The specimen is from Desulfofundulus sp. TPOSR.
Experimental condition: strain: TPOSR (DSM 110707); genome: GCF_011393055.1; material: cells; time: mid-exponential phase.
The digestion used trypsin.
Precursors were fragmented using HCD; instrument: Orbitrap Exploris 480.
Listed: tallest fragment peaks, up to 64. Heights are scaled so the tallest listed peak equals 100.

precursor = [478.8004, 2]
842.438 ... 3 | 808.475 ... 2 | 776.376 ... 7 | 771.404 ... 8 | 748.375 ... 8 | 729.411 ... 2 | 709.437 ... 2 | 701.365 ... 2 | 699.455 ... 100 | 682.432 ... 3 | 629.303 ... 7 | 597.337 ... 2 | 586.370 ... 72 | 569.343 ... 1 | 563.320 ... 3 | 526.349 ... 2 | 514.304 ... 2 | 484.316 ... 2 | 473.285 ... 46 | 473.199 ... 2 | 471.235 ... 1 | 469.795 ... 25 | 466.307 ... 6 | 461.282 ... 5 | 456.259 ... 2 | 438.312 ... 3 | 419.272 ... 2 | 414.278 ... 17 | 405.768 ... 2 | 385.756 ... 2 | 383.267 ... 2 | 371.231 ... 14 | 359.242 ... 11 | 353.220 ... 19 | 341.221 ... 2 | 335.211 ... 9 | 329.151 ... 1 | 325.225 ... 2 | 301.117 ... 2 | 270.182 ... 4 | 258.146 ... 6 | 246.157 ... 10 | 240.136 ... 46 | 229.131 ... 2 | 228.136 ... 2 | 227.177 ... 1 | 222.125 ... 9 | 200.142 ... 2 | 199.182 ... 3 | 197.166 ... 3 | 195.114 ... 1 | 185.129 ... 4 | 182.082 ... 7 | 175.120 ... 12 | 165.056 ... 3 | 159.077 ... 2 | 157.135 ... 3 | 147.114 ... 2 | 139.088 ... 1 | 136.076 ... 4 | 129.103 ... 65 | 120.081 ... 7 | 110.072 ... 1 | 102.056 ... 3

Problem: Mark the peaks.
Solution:
| m/z | ion |
|---|---|
| 102.056 | a1 |
| 157.135 | internal-IA-CO |
| 175.120 | y1 |
| 185.129 | internal-IA |
| 199.182 | internal-LL-CO |
| 200.142 | internal-LN-CO |
| 227.177 | internal-LL |
| 228.136 | internal-LN |
| 229.131 | y2-NH3 |
| 240.136 | b2-H2O |
| 246.157 | y2 |
| 258.146 | b2 |
| 341.221 | internal-LLN |
| 353.220 | b3-H2O |
| 359.242 | y3 |
| 371.231 | b3 |
| 405.768 | y7-NH3^2 |
| 414.278 | y7^2 |
| 456.259 | y4-NH3 |
| 466.307 | b4-H2O |
| 469.795 | parent-H2O^2 |
| 473.285 | y4 |
| 484.316 | b4 |
| 569.343 | y5-NH3 |
| 586.370 | y5 |
| 682.432 | y6-NH3 |
| 699.455 | y6 |

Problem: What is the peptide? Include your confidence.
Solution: EKLLNIAR
Match confidence: 99%

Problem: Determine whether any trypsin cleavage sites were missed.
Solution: 1 (after K2).

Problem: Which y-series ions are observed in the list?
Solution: y1, y2, y3, y4, y5, y6 and y7.